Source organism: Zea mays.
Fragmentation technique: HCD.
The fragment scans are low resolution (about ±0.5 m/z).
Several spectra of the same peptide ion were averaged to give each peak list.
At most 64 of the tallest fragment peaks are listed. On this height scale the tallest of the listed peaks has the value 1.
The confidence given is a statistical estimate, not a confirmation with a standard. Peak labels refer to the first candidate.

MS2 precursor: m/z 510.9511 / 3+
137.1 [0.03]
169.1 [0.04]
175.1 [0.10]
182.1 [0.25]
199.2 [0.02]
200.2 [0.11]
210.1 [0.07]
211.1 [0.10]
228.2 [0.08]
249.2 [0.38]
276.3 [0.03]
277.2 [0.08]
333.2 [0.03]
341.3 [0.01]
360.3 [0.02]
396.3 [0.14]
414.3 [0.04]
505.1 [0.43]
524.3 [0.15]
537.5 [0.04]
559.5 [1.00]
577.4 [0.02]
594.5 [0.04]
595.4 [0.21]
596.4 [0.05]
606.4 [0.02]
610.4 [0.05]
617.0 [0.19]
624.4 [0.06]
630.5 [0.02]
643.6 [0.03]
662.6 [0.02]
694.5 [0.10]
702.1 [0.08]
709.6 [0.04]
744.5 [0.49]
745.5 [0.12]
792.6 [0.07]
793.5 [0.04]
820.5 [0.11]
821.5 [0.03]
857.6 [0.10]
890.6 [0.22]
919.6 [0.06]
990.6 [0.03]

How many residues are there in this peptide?
Its length is 14 residues.

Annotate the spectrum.
y1 +R 175.1, y2 +T 276.3, y4 +FT 524.3, y5 +A 595.4, y6 +V 694.5, y8 +PV 890.6, y10^2 +AR 559.5, y11^2 +D 617.0, y13^2 +VA 702.1, b2 +QV 228.2, b4 +AD 414.3, y3-NH3 360.3, b2-H2O 210.1, b2-NH3 211.1, b4-H2O 396.3, b6-NH3 624.4, b8-NH3 820.5, b9-NH3 919.6, b10-NH3 990.6, a2 200.2, p-H2O^3 505.1, y5+i 596.4, b8-NH3+i 821.5

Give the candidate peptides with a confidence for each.
QVADARPVVAFTTR (near certain)

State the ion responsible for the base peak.
Assignment for m/z 559.5: y10^2, i.e. the last 10 residues (ARPVVAFTTR), charge 2+.

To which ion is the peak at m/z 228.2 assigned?
The peak at m/z 228.2 is b2: the first 2 residues (QV), charge 1+.